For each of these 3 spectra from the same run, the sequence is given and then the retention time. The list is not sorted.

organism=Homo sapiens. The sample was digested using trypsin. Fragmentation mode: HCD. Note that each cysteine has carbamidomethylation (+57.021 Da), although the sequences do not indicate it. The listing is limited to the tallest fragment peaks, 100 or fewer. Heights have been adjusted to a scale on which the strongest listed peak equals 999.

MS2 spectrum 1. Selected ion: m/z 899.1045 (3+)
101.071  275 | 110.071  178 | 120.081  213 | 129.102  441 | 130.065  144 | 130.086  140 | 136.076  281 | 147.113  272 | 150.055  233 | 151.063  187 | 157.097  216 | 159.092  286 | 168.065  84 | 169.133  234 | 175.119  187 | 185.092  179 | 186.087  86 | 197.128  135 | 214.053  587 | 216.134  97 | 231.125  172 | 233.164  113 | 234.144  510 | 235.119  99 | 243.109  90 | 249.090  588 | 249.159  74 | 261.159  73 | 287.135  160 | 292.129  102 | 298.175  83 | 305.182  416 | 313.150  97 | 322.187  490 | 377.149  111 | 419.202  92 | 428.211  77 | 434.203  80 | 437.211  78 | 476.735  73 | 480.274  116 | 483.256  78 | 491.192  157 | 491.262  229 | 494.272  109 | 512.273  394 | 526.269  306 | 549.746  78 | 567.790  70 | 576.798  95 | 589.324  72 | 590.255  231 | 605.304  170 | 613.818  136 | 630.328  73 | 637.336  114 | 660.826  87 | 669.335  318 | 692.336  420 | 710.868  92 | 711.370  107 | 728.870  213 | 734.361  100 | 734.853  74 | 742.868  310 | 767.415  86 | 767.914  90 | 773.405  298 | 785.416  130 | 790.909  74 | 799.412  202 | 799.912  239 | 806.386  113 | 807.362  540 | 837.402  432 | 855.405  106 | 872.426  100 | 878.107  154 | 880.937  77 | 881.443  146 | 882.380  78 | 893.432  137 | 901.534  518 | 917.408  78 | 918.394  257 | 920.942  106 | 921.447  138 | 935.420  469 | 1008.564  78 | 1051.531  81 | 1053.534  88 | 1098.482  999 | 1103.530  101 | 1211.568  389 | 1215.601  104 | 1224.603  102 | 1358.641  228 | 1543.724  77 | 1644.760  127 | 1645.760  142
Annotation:
y1 +K 147.113
y2 +S 234.144
y3 +A 305.182
y4 +W 491.262
y5 +N 605.304
y6 +S 692.336
y7 +D 807.362
y8 +Q 935.420
y9 +Y 1098.482
y9²⁺ 549.746
y10 +L 1211.568
y11 +F 1358.641
y13 +GQ 1543.724
y14 +T 1644.760
y15²⁺ +V 872.426
y16²⁺ +P 920.942
y18²⁺ +KH 1053.534
b2 +TM(+15.99) 249.090
b3 +Q 377.149
b4 +N 491.192
b5 +V 590.255
b7 +KH 855.405
b7²⁺ 428.211
b8²⁺ +P 476.735
b9 +V 1051.531
b9²⁺ 526.269
b10²⁺ +T 576.798
b12²⁺ +GQ 669.335
b13²⁺ +F 742.868
b14²⁺ +L 799.412
b15²⁺ +Y 880.937
y1-H2O 129.102
y1-NH3 130.086
y2-H2O 216.134
y8-H2O 917.408
y8-NH3 918.394
y12-H2O²⁺ 734.853
y21-NH3²⁺ 1215.601
b2-CH4SO 185.092
b3-CH4SO 313.150
b7-H2O 837.402
b7-H2O²⁺ 419.202
b10-H2O²⁺ 567.790
b12-NH3²⁺ 660.826
b13-NH3²⁺ 734.361
precursor-NH3³⁺ 893.432
PV-CO internal 169.133
GQ internal 186.087
PV internal 197.128
FL-CO internal 233.164
HP internal 235.119
QN internal 243.109
FL internal 261.159
TGQ internal 287.135
YQ internal 292.129
PVT internal 298.175
TGQF internal 434.203
PVTGQ internal 483.256
PVTGQF internal 630.328
imm. Q 101.071
imm. H 110.071
imm. F 120.081
imm. Y 136.076
imm. W 159.092
b14²⁺+i 799.912
b15²⁺+i 881.443
y16²⁺+i 921.447
y14+i 1645.760
Peptide candidates:
* TM(+15.99)QNVKHPVTGQFLYQDSNWASK	99%
RT (min): 89.7

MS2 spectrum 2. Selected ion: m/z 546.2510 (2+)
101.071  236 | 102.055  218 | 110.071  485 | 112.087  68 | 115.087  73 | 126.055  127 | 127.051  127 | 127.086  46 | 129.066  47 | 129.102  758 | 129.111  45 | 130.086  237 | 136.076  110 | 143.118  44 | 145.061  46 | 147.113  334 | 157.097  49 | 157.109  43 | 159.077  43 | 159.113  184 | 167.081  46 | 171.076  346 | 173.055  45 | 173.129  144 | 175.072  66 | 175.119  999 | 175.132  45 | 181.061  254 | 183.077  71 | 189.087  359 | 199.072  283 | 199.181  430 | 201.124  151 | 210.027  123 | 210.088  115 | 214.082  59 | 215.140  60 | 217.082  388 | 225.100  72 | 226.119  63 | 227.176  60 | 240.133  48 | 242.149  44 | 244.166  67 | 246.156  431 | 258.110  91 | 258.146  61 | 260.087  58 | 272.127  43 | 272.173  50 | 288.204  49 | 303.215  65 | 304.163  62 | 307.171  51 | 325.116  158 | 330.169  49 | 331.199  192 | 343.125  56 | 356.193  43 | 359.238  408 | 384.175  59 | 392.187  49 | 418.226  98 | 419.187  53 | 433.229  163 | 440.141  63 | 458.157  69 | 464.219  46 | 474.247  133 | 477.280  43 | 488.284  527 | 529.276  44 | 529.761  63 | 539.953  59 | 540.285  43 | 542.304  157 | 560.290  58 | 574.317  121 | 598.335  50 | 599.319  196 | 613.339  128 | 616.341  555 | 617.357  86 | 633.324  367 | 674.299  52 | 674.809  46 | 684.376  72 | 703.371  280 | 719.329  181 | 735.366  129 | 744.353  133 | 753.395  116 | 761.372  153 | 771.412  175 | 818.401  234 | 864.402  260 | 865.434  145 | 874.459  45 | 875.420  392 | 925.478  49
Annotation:
y1 +R 175.119
y2 +A 246.156
y3 +L 359.238
y4 +E 488.284
y5 +Q 616.341
y6 +S 703.371
y7 +N(+0.98) 818.401
y8 +G 875.420
b2 +ES 217.082
y1-H2O 157.109
y5-H2O 598.335
y5-NH3 599.319
b2-H2O 199.072
a1 102.055
a2 189.087
SGN(+0.98) internal 260.087
imm. Q 101.071
imm. R-NH3 112.087
Peptide candidates:
* ESGN(+0.98)SQELAR	99%
RT (min): 36.7

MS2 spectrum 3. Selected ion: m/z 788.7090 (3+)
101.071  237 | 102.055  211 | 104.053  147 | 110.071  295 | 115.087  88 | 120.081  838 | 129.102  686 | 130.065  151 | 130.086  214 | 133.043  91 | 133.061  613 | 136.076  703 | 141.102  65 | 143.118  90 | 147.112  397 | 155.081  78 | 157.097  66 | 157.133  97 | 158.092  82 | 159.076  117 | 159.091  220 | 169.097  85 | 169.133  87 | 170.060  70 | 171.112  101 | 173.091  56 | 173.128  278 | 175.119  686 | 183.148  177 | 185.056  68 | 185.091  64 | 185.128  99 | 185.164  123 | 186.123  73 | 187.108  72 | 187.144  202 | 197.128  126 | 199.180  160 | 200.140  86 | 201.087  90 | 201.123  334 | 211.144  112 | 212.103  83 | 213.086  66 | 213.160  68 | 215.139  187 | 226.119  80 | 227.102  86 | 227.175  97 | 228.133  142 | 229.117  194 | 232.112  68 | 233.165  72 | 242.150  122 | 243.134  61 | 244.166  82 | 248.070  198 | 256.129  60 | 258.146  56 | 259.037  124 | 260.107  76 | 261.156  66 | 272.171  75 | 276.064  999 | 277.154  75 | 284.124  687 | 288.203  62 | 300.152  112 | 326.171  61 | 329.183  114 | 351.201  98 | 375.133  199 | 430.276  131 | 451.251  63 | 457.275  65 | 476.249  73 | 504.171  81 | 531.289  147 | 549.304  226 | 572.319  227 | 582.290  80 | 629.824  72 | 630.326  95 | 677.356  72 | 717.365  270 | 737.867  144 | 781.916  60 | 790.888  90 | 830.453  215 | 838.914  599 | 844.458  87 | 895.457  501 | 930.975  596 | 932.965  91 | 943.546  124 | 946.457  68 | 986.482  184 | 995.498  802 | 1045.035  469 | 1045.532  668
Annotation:
y1 +R 175.119
y2 +L 288.203
y4 +AA 430.276
y7²⁺ +RWE 451.251
y9²⁺ +IE 572.319
y10²⁺ +D 629.824
y12²⁺ +SE 737.867
y14²⁺ +TT 838.914
y15²⁺ +L 895.457
y16²⁺ +A 930.975
y17²⁺ +E 995.498
y18²⁺ +V 1045.035
b2 +DC 276.064
b3 +V 375.133
b4 +E 504.171
y1-NH3 158.092
y17-H2O²⁺ 986.482
a2 248.070
VEA internal 300.152
imm. E 102.055
imm. C(cam) 133.043
imm. W 159.091
y10²⁺+i 630.326
y18²⁺+i 1045.532
Peptide candidates:
* DCVEALTTSEDIERWEAALR	99%
RT (min): 137.1